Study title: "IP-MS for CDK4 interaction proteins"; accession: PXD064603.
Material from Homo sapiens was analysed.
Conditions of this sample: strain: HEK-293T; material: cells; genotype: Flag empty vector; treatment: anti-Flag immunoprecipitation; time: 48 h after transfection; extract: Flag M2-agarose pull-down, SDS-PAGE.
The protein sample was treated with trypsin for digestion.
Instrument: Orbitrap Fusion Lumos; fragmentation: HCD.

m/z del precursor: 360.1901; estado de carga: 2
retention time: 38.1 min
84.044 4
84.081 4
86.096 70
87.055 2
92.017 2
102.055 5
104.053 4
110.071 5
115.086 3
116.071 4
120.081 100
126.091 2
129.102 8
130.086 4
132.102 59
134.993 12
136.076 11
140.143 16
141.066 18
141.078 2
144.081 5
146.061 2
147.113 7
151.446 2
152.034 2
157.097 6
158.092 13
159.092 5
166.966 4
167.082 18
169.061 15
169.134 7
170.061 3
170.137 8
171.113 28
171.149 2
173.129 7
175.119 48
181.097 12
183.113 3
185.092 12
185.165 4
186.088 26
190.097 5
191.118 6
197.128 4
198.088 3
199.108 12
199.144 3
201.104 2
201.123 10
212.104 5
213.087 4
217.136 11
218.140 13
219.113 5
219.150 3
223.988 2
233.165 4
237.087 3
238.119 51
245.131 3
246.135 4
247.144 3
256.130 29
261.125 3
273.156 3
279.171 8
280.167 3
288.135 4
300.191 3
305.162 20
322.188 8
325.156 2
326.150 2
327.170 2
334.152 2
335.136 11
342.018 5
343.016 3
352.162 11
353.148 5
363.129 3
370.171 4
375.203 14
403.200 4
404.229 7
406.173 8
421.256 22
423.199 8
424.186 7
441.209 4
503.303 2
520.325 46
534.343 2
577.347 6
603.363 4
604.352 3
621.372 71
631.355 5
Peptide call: ANPSAFL
Confidence: 75%
Next best: other, probability 25%
Observed mass: 718.366 Da
Fragment assignments:
* 86.10 = imm(L/I)
* 87.06 = imm(N)
* 120.08 = imm(F)
* 132.10 = y1
* 158.09 = a2
* 169.06 = b2-NH3
* 186.09 = b2
* 238.12 = int(PSA-H2O)
* 256.13 = int(PSA)
* 279.17 = y2
* 352.16 = b4-H2O
* 353.15 = b4-NH3
* 370.17 = b4
* 403.20 = int(PSAF)
* 423.20 = b5-H2O
* 424.19 = b5-NH3
* 441.21 = b5